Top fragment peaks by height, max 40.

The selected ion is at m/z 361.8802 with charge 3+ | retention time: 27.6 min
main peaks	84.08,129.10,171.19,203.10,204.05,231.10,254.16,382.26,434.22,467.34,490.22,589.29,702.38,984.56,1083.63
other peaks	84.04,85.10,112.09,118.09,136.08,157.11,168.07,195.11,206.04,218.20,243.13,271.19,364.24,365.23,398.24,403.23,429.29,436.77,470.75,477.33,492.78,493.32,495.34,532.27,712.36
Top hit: RPKLGEREV (confident)
Elemental formula: C46H82N16O14
Calculated mass: 1082.6196 Da
Precursor mass error: -0.8 ppm
Cleavages seen: 6 of 8
Protein's organism: Homo sapiens
Identified fragments: 84.04 immonium E-H2O, 84.08 immonium K-NH3, 112.09 immonium R-NH3, 118.09 y(1), 254.16 b(2), 364.24 b(3)-H2O, 365.23 b(3)-NH3, 382.26 b(3), 403.23 y(3), 467.34 a(4), 477.33 b(4)-H2O, 495.34 b(4), 532.27 y(4), 589.29 y(5), 702.38 y(6), 1083.63 p

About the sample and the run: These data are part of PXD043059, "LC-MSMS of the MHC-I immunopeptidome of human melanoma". The sample was sourced from Homo sapiens. Sample details: extract: MHC class I immunoprecipitated peptides. No protease was added before measurement. The measurements were made on orbitrap.